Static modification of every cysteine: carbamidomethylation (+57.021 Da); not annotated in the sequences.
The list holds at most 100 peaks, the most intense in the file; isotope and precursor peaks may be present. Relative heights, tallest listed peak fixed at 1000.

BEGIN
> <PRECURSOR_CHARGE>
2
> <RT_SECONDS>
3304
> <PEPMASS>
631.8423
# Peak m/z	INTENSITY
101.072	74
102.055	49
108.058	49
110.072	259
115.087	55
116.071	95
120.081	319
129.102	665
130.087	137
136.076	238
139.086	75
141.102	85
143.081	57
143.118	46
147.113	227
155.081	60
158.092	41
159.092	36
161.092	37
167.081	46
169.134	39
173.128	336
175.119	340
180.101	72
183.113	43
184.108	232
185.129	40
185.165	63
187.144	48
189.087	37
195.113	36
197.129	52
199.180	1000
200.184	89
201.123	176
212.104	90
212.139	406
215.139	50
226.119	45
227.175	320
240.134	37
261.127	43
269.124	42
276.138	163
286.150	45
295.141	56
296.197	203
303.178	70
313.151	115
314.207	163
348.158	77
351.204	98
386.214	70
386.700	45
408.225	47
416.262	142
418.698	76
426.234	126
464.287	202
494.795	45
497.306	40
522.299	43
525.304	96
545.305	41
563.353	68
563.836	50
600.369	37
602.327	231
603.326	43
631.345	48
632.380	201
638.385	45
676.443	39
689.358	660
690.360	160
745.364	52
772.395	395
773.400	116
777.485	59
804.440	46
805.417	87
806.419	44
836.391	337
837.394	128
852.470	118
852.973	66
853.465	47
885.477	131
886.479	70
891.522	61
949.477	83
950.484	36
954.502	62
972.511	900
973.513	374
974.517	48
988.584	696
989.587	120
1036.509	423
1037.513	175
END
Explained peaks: y1+ 175.12, y2+ 303.18, y3+ 416.26, y4+ 545.31, y5+ 602.33, y6+ 689.36, y7+ 836.39, y7++ 418.70, y8+ 949.48, y9+ 1036.51, b2+ 227.18, b3+ 314.21, y1-NH3+ 158.09, y2-NH3+ 286.15, y7-CH4SO+ 772.40, y7-CH4SO++ 386.70, y8-CH4SO+ 885.48, y9-CH4SO+ 972.51, b3-H2O+ 296.20, a2+ 199.18, int SLM[Oxidation] 348.16, Imm-Q 101.07, Imm-E 102.06, a2+ isotope 200.18, y5+ isotope 603.33, y6+ isotope 690.36, y7-CH4SO+ isotope 773.40, y7+ isotope 837.39, y8-CH4SO+ isotope 886.48, y8+ isotope 950.48, y9-CH4SO+ isotope 973.51, y9-CH4SO+ 2nd isotope 974.52, y9+ isotope 1037.51
What it could be:
* LISLM[Oxidation]SGELQR 0.99
Chemical formula: C53H95N15O18S | Backbone bonds with an ion: 9 of 10 | Species: Homo sapiens | Order not shown by the fragments: none
Likely also present: M[Oxidation]KPNTLVLGFK [z=2] - y1+ 147.11, b2+ 276.14, y3+ 351.20, y4+ 464.29, y5+ 563.35, y6+ 676.44, y7+ 777.49, y9+ 988.58

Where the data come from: Organism of origin: Homo sapiens. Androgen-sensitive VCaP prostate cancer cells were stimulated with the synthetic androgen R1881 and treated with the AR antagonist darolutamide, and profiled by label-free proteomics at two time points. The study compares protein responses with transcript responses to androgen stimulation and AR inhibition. Experimental condition: strain: VCaP; material: prostate cancer cell line. Proteolysis was carried out with trypsin. Tandem mass spectra were obtained on Q Exactive Plus by means of HCD fragmentation.